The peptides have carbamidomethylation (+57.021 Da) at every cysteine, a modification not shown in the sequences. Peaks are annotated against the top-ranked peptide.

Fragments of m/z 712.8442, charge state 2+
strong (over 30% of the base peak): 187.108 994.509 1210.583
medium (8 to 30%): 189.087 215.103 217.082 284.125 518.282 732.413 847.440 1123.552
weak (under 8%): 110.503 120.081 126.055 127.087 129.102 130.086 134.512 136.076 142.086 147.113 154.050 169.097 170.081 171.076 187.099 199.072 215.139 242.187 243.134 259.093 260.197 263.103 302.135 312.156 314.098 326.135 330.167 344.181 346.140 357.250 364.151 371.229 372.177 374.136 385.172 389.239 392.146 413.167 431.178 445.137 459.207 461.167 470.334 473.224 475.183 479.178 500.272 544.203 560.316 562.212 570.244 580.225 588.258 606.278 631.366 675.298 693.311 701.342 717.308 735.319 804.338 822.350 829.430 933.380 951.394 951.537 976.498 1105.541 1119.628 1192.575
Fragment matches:
120.081	imm(F)
129.102	y1-H2O
130.086	y1-NH3
147.113	y1
187.108	a2
189.087	int(SE-CO)
199.072	int(SE-H2O)
215.103	b2
215.139	int(TL)
217.082	int(SE)
242.187	y2-H2O
243.134	int(LE)
259.093	int(EE)
260.197	y2
263.103	int(FD)
284.125	b3-H2O
302.135	b3
312.156	int(DTL-H2O)
330.167	int(DTL)
344.181	int(TLE)
346.140	int(SEF-H2O)
364.151	int(SEF)
371.229	y3-H2O
372.177	int(LEE)
374.136	int(EFD-H2O)
389.239	y3
392.146	int(EFD)
413.167	b4-H2O
431.178	b4
459.207	int(DTLE)
473.224	int(TLEE)
479.178	int(SEFD)
500.272	y4-H2O
518.282	y4
631.366	y5
732.413	y6
829.430	y7-H2O
847.440	y7
976.498	y8-H2O
994.509	y8
1105.541	y9-H2O
1123.552	y9
1192.575	y10-H2O
1210.583	y10
Match: DVSEFDTLEELK (99%)
Chemical formula: C62H97N13O25
Theoretical neutral mass: 1423.6719 Da
Mass error: +1.4 ppm
Intensity explained: 84%
Bond coverage: 10 of 11
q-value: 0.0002
Organism: Dehalobacter restrictus
Order not fixed by the main ion series: D1-V2

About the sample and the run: Source organism: Dehalobacter restrictus. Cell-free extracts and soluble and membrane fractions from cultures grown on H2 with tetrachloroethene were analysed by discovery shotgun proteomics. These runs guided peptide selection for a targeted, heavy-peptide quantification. Protein digestion was performed with trypsin. Mass spectrometer Orbitrap Exploris 480, fragmentation HCD.